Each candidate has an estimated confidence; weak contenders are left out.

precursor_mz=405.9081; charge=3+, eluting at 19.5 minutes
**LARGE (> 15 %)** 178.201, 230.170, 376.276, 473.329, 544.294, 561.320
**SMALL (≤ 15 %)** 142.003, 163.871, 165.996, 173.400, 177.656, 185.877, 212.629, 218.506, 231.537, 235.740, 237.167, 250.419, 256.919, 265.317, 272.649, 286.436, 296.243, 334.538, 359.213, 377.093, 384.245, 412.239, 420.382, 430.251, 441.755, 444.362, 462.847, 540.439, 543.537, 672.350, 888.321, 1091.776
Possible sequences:
- [+229.1629]-EANQAPK[+229.1629] (99%)
Bond coverage: 6 of 6 | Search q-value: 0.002 | Taxon: Mus musculus
Explained peaks: 473.329 (y2), 376.276 (y1), 544.294 (b3), 230.170 (intact tag), 430.251 (b2), 359.213 (b1), 237.167 (y2^2+), 672.350 (b4), 412.239 (b2-H2O)

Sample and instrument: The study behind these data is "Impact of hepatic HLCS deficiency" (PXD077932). This one is from Mus musculus. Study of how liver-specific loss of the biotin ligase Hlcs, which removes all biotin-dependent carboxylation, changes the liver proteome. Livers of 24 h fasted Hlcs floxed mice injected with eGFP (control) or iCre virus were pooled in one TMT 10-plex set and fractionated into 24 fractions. Sample conditions: run type: fraction series; material: liver; genotype: Hlcs floxed; time: 24 h fasted; tmt mix: eGFP-injected control and iCre-injected Hlcs liver knockout; fraction: 19. Proteins were cut into peptides with trypsin. The fragmentation method was HCD, and the measurements were made on Orbitrap Fusion Lumos.